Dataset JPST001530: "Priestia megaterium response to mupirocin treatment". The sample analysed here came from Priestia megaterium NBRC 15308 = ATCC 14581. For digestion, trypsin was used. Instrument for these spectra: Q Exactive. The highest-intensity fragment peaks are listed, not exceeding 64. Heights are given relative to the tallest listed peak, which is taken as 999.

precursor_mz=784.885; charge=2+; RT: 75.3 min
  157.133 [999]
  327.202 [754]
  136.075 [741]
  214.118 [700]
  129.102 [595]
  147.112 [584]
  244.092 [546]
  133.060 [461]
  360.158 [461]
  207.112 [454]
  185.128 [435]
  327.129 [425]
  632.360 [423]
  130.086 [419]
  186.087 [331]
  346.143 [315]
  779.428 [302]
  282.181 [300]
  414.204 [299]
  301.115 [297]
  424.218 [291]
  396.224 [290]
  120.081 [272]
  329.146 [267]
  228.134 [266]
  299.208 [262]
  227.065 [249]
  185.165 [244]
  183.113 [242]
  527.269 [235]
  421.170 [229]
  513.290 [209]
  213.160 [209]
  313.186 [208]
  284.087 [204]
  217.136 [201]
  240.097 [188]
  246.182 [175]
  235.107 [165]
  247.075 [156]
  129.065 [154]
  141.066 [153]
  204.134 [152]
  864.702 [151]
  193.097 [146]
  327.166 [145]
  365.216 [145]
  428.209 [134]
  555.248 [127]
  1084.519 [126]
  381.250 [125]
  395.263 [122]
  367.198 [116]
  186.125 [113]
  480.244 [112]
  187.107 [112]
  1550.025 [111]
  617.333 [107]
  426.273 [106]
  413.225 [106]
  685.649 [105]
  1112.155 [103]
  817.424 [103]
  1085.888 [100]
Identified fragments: [(157.133, "a2"), (129.102, "y1-H2O"), (147.112, "y1"), (185.128, "b2"), (632.360, "y6"), (130.086, "y1-NH3"), (779.428, "y7"), (301.115, "internal-GQD"), (120.081, "immonium F"), (421.170, "internal-FGTD"), (246.182, "y2"), (1084.519, "y10")]
First choice: ALGQDSSMFGTDLVK (strong, 90%)
Chemical formula: C67H109N17O24S
Calculated monoisotopic mass: 1567.7552 Da
Explained intensity: 28%
From protein: Thiamine pyrophosphate enzyme, central domain protein (BG04_5979, A0A0B6AJW5)
Protein positions: 108-122
Neutral mass: 1567.755 Da
Residues the ladder does not order: A1-L2, G3-D5, S6-M8, G10-L13